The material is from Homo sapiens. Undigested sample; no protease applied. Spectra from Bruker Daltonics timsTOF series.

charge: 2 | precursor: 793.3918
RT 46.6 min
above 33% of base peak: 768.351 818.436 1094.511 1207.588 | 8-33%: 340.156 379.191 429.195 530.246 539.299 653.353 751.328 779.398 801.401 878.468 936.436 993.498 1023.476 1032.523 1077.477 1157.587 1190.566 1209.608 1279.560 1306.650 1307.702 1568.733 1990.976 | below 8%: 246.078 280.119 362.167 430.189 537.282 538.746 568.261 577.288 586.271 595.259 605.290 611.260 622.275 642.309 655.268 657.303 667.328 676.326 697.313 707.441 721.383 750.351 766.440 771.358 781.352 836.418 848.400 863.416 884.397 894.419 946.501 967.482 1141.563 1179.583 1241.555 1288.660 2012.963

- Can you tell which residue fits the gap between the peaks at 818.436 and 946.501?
  Gap 128.065: glutamine (Q), residue mass 128.059.

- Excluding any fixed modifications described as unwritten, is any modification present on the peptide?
  No.

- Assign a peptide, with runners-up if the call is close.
  #1 AELDPNQPASAIVNF | confident

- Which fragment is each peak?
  {"379.191": "y3", "721.383": "y7", "818.436": "y8", "946.501": "y9", "1157.587": "y11", "429.195": "b4", "768.351": "b7", "936.436": "b9", "1023.476": "b10", "1094.511": "b11", "1207.588": "b12", "1306.650": "b13", "362.167": "y3-NH3", "801.401": "y8-NH3", "622.275": "b6-H2O", "750.351": "b7-H2O", "751.328": "b7-NH3", "1077.477": "b11-NH3", "1190.566": "b12-NH3", "1288.660": "b13-H2O", "1179.583": "a12", "340.156": "internal-PNQ"}

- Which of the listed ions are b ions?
  b4, b7, b9, b10, b11, b12 and b13.

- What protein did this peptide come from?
  Tensin-1 (TNS1, Q9HBL0), residues 1813 to 1827.